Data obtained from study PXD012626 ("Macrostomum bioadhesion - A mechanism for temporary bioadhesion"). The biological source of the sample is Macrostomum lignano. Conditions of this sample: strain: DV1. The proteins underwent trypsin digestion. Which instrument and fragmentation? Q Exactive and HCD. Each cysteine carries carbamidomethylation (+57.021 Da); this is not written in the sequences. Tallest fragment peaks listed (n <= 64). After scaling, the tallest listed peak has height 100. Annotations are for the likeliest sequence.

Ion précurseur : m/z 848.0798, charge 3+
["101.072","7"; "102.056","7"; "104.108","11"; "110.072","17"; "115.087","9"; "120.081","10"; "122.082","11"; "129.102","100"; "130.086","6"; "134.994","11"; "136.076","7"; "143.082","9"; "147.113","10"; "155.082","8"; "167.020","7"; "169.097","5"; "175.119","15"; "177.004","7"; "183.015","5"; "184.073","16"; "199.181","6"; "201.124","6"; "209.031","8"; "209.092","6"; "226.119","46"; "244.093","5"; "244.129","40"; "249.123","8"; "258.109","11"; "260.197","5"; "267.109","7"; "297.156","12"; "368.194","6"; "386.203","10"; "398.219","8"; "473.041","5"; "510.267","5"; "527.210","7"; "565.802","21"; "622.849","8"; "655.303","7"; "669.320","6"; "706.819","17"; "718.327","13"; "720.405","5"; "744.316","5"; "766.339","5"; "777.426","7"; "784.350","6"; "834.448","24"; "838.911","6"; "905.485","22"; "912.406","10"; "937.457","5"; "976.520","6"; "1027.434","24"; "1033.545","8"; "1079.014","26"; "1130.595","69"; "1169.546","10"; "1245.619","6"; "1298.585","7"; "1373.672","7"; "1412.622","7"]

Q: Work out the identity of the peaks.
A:
175.12,y1 +R
510.27,y4 +SFT
720.41,y6 +PI
777.43,y7 +G
834.45,y8 +G
905.49,y9 +A
976.52,y10 +A
1033.55,y11 +G
1130.60,y12 +P
565.80,y12++
1245.62,y13 +D
1373.67,y15 +GA
937.46,y20++
1079.01,y23++ +PAD
143.08,b2 +AA
258.11,b3 +D
386.20,b4 +K
669.32,b7 +PAD
912.41,b10 +GAD
1169.55,b12 +KE
1412.62,b15 +GAD
706.82,b15++
368.19,b4-H2O
115.09,a2
155.08,int PG
169.10,int PA
201.12,int IS
226.12,int PGA
244.09,int ADG
244.13,int DK
249.12,int FT
297.16,int PGAA
527.21,int PADGAD
102.06,imm(E)
120.08,imm(F)

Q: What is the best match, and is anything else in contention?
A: AADKPADGADKEGADPGAAGGPISFTR (99%)

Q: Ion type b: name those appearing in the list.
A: b2, b3, b4, b7, b10, b12 and b15.

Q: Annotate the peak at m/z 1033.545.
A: That peak, m/z 1033.545, is y11: the last 11 residues (GAAGGPISFTR), charge 1+.

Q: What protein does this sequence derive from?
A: 40S ribosomal protein S8 (A0A1I8JQW2), residues 260 to 286; number of other genes with the same peptide: 2.

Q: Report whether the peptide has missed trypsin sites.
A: 1, namely after K11.